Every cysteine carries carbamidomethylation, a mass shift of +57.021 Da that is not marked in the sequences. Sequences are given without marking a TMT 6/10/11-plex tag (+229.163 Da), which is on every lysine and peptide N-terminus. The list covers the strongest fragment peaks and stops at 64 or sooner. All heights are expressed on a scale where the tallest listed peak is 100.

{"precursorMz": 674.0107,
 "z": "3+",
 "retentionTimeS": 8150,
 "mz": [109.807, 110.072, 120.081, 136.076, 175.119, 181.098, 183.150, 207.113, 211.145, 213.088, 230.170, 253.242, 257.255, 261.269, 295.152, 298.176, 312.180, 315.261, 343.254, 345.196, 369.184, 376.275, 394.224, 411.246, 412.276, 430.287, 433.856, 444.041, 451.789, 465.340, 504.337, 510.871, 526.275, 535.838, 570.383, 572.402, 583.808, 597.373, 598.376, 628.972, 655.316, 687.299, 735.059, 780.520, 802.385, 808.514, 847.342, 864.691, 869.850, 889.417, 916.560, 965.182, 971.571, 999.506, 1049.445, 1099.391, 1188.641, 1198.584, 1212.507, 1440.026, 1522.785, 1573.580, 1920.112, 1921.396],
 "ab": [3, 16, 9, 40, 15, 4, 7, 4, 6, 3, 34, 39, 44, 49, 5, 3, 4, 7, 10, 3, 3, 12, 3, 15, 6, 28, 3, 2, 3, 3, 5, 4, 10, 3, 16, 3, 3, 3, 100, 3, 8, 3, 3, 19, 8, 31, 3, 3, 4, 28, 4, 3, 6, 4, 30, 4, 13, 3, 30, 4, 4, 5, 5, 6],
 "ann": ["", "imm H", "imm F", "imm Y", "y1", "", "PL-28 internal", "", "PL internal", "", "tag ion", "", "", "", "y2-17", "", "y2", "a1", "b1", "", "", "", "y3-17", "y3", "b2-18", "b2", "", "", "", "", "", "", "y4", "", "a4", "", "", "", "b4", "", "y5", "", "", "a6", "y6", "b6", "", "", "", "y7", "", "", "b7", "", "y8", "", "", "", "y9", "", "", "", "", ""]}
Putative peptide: ISPAPLYCSFEDVHR - secure, 99%
Modifications: only the fixed ones
Elemental formula: C88[13C]4H139N22[15N]O26S
Theoretical neutral mass: 2019.0087 Da
Intensity explained: 64%
Backbone bonds with an ion: 12 of 14
From protein: Kynureninase (KYNU, A0A8B6D2X9)
Measured neutral mass: 2019.010 Da
Stretches of unproven order: P3-A4, P5-L6

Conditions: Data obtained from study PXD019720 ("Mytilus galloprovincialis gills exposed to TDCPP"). The specimen is from Mytilus galloprovincialis. The sample: run type: fraction series; material: gills; mixed conditions: control, solvent control (acetone) and TDCPP 10 µg/L at 7 and 28 days; extract: high pH reversed-phase peptide fraction; fraction: fraction 5. Protease: trypsin. Tandem mass spectra were obtained on LTQ Orbitrap Elite.